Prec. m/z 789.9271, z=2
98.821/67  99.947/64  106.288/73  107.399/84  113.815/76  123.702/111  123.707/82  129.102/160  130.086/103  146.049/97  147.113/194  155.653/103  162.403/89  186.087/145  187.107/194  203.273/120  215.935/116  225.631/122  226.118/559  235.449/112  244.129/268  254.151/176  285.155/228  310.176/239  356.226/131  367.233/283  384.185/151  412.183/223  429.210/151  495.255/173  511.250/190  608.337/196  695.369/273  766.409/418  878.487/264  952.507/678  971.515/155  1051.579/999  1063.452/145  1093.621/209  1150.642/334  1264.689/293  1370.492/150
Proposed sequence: GSVANVVK[+58.0055]ASLNAYK
Estimated probability: 75%
Not ruled out: none found
Neutral mass: 1577.840 Da
Fragment matches:
ion	m/z
y1-18	129.10
y1-17	130.09
y1	147.11
internal AN	186.09
internal SV	187.11
b3-18	226.12
b3	244.13
internal VAN	285.16
y2	310.18
b5-17	412.18
b5	429.21
y4	495.26
b6-17	511.25
y5	608.34
y6	695.37
y7	766.41
y8	952.51
b10	971.52
y9	1051.58
y10	1150.64
y11	1264.69

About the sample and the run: Sample species: Prevotella intermedia ATCC 25611 = DSM 20706. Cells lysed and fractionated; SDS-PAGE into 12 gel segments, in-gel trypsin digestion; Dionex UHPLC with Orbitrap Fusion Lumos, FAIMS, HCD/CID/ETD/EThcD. Recorded for this sample: strain: ATCC 25611. Digestion: trypsin. The data come from Orbitrap Fusion Lumos.